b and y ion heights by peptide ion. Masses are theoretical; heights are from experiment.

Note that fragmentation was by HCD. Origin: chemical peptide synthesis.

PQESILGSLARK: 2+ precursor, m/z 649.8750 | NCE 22
1073.631 831 <y10>
944.589 379 <y9>
857.557 164 <y8>
744.473 850 <y7>
668.361 626 <b6>
631.389 999 <y6>
601.349 401 <y11++>
576.822 650 <b11++>
574.367 155 <y5>
555.277 316 <b5>
487.335 82 <y4>
442.193 184 <b4>
374.251 96 <y3>
355.161 529 <b3>
303.214 71 <y2>
226.119 724 <b2>
147.113 71 <y1>

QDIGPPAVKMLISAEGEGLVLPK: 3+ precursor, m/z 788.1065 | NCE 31
1212.683 251 <y12>
1150.629 228 <b11>
1099.599 999 <y11>
1060.077 301 <b21++>
1012.567 388 <y10>
1003.535 788 <b20++>
975.061 304 <y19++>
941.530 432 <y9>
812.488 562 <y8>
778.409 182 <b8>
755.466 156 <y7>
679.341 177 <b7>
626.424 190 <y6>
357.250 507 <y3>
357.177 405 <b3>
244.166 932 <y2>
244.093 802 <b2>
147.113 553 <y1>

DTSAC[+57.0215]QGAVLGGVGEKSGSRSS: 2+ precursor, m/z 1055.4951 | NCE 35
1050.517 464 <y11>
993.496 237 <y10>
894.428 974 <y9>
837.406 134 <y8>
791.299 135 <b8>
720.262 219 <b7>
708.363 999 <y7>
663.240 107 <b6>
580.269 938 <y6>
535.182 228 <b5>
493.237 659 <y5>
436.215 199 <y4>
375.151 439 <b4>
349.183 181 <y3>
304.114 353 <b3>
217.082 748 <b2>

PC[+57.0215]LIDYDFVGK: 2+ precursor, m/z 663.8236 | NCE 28
1229.587 355 <y10>
1069.556 696 <y9>
956.472 719 <y8>
877.376 260 <b7>
843.388 656 <y7>
728.361 346 <y6>
615.297 161 <y10++>
599.286 353 <b5>
565.298 133 <y5>
484.259 200 <b4>
450.271 258 <y4>
371.175 649 <b3>
303.203 162 <y3>
258.091 999 <b2>
204.134 523 <y2>
147.113 470 <y1>

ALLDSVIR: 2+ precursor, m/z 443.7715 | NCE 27
815.499 19 <y7>
702.414 999 <y6>
589.330 641 <y5>
500.271 2 <b5>
474.303 328 <y4>
413.239 20 <b4>
408.253 18 <y7++>
387.271 34 <y3>
351.711 45 <y6++>
298.213 33 <b3>
288.203 35 <y2>
185.128 433 <b2>
175.119 43 <y1>

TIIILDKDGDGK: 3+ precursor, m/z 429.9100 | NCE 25
960.500 64 <y9>
847.416 507 <y8>
734.332 167 <y7>
619.305 63 <y6>
593.838 90 <y11++>
571.309 4 <b11++>
537.295 999 <y10++>
491.210 52 <y5>
485.284 9 <b9++>
480.753 369 <y9++>
441.307 6 <b4>
424.211 215 <y8++>
376.183 49 <y4>
367.669 16 <y7++>
328.223 31 <b3>
319.161 6 <y3>
310.156 14 <y6++>
215.139 278 <b2>
204.134 197 <y2>
147.113 61 <y1>

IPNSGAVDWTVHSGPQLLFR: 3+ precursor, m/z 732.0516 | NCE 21
1041.032 232 <y19++>
992.505 999 <y18++>
935.484 363 <y17++>
917.520 376 <y8>
891.968 384 <y16++>
830.488 139 <y7>
827.939 158 <y14++>
778.404 225 <y13++>
754.373 279 <b8>
720.891 613 <y12++>
711.344 230 <b14++>
682.833 369 <b13++>
639.317 427 <b12++>
527.793 402 <y9++>
412.219 137 <b4>
211.144 201 <b2>
175.119 100 <y1>